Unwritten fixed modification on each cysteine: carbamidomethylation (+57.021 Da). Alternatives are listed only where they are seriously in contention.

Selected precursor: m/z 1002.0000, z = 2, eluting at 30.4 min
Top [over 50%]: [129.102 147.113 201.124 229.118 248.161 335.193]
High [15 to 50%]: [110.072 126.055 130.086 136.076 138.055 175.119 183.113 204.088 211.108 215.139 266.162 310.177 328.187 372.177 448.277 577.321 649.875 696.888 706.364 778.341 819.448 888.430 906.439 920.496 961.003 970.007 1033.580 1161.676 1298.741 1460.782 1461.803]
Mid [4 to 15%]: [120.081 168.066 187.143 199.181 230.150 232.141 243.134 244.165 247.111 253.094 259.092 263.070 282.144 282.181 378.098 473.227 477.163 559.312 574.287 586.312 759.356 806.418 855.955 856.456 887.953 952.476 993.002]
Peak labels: y1 +K at 147.113 | y2 +T at 248.161 | y3 +S at 335.193 | y4 +L at 448.277 | y5 +E at 577.321 | y6 +E at 706.364 | y7 +L at 819.448 | y8 +T at 920.496 | y9 +L at 1033.580 | y10 +K at 1161.676 | y11 +H at 1298.741 | y11++ at 649.875 | y15++ at 887.953 | b2 +EV at 229.118 | b3 +V at 328.187 | y1-H2O at 129.102 | y1-NH3 at 130.086 | y2-H2O at 230.150 | y5-H2O at 559.312 | y15-CH4SO++ at 855.955 | b2-H2O at 211.108 | b3-H2O at 310.177 | b7-CH4SO at 778.341 | b8-CH4SO at 906.439 | a2 at 201.124 | precursor-CH4SO++ at 970.007 | precursor-H2O++ at 993.002 | internal-LT-CO at 187.143 | internal-LT at 215.139 | internal-LE at 243.134 | internal-VM(ox) at 247.111 | internal-DH at 253.094 | internal-EE at 259.092 | internal-M(ox)D at 263.070 | internal-HK at 266.162 | internal-LEE at 372.177 | internal-M(ox)DD at 378.098 | internal-TLEE at 473.227 | internal-VM(ox)DD at 477.163 | Imm-H at 110.072 | y15-CH4SO++ isotope at 856.456
Peptide candidates:
#1 EVVM(ox)DDHKLTLEELSTK - confident, 99%
Elemental formula: C85H143N21O32S
Error: -3.7 ppm
Intensity explained: 75%
Backbone bonds with an ion: 13 of 16
Source protein: Sodium/potassium-transporting ATPase subunit alpha-4 (ATP1A4, Q13733)
Location: 46-62
Protein's organism: Homo sapiens
Precursor neutral mass: 2001.985 Da

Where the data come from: The origin of the sample is Homo sapiens. Sample details: material: ejaculated spermatozoa. For digestion, trypsin was used. Which fragmentation method? HCD.